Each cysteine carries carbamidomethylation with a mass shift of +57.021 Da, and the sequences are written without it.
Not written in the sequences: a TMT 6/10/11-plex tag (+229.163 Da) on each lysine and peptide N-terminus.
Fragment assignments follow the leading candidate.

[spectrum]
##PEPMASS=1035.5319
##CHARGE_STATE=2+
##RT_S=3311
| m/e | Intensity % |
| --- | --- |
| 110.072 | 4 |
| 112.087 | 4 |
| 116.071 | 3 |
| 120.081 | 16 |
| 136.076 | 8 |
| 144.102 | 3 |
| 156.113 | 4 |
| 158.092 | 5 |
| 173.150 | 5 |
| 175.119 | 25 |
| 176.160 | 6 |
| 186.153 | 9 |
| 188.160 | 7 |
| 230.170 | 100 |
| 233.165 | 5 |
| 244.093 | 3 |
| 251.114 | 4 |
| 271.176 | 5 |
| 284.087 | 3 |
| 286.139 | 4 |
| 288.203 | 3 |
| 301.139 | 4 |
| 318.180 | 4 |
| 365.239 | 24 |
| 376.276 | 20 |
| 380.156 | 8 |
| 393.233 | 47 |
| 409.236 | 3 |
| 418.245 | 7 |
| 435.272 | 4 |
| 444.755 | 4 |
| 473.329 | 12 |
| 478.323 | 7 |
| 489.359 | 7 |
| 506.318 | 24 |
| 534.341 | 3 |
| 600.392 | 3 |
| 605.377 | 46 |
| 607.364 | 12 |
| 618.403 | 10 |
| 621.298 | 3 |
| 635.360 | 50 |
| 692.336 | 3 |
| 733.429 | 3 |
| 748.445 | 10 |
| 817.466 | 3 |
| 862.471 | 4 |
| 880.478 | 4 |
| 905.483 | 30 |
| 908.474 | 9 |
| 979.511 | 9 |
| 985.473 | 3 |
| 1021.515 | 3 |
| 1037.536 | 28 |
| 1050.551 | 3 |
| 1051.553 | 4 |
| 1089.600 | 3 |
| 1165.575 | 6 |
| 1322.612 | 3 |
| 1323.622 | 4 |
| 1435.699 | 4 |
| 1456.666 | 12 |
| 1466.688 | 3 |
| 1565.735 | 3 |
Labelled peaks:
ion	m/z
y1	175.119
y2	288.203
y3	435.272
y4	534.341
y5	605.377
y8	905.483
y12	1322.612
y13	1435.699
b1	393.233
b2	506.318
b3	635.360
b4	748.445
b5	908.474
b6	979.511
b7	1050.551
b8	1165.575
y1-NH3	158.092
y2-NH3	271.176
y3-NH3	418.245
a1	365.239
a2	478.323
a3	607.364
a5	880.478
internal QD	244.093
internal DAV	286.139
internal AVF	318.180
imm. R-NH3	112.087
imm. F	120.081
imm. Y	136.076
whole tag	230.170
y12 isotope	1323.622
First choice: YLEICAADGQDAVFLR
Estimated probability: 0.99
PTMs: only the fixed ones
Molecular formula: C89[13C]4H145N22[15N]O28S
Precursor mass error: +1.8 ppm
Matched intensity: 71%
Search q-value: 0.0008
Organism: Mus musculus
Residues whose order the peaks leave open: G9-D11

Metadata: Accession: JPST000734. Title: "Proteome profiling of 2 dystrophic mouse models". In terms of species, the sample is from Mus musculus. Sample details: strain: C57BL/6 background; material: tibialis anterior muscle; health: mixed: healthy and Duchenne muscular dystrophy models; time: 80 weeks of age; multiplexed genotypes: wild type, mdx, mdx52 (3 mice each); fraction: IEF fraction 15. The protease used was trypsin. Fragmentation: HCD; instrument: Q Exactive.